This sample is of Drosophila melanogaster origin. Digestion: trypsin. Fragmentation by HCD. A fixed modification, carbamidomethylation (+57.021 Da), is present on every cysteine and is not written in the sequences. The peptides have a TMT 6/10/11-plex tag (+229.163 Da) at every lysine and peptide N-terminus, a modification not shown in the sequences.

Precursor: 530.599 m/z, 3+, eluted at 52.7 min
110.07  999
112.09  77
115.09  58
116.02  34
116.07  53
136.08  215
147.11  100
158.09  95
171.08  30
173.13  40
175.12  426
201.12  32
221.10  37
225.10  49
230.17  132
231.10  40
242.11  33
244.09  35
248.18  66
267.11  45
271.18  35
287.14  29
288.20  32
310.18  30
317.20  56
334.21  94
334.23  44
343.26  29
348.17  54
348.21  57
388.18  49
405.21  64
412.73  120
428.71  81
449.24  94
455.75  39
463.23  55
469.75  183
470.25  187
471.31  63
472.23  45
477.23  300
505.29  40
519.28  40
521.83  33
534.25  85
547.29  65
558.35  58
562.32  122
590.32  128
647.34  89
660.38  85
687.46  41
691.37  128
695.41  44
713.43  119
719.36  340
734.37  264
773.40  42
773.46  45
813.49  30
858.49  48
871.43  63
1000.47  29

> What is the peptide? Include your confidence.
  SCLEHSLETER	0.99

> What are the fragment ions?
175.12	y1
405.21	y3
534.25	y4
647.34	y5
734.37	y6
871.43	y7
1000.47	y8
317.20	b1
477.23	b2
590.32	b3
719.36	b4
428.71	b5^2
472.23	b6^2
158.09	y1-17
287.14	y2-17
388.18	y3-17
463.23	b6-18^2
449.24	a2
562.32	a3
691.37	a4
173.13	SL-28 internal
201.12	SL internal
225.10	HS internal
231.10	ET internal
267.11	EH internal
110.07	imm(H)
112.09	imm(R-17)
230.17	cleaved tag

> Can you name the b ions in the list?
b1, b2, b3, b4, b5 and b6.

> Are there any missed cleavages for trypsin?
No, none.

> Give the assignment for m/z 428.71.
At m/z 428.71: b5^2, corresponding to the first 5 residues (SCLEH), charge 2+.

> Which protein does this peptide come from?
Protein arginine methyltransferase NDUFAF7 homolog, mitochondrial (CG17726, Q9VGR2), residues 281 to 291.